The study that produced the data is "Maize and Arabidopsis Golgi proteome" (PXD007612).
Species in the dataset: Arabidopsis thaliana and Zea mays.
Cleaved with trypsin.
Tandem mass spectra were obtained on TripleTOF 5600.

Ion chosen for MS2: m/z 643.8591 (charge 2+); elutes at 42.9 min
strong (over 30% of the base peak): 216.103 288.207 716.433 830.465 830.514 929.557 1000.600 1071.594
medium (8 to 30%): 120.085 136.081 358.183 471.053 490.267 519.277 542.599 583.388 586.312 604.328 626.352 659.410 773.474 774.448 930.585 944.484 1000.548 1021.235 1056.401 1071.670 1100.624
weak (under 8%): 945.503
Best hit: NTAAVGGLLSDLR
Estimated confidence: 0.99
Molecular formula: C54H95N17O19 | Precursor error: +3.6 ppm | Explained intensity: 60% | Bond coverage: 8 of 12 | Precursor neutral mass: 1285.704 Da
Peak annotations: y2 288.21; y4 490.27; y6 716.43; y7 773.47; y8 830.47; y9 929.56; y10 1000.60; y11 1071.59; b2 216.10; b4 358.18; y5-NH3 586.31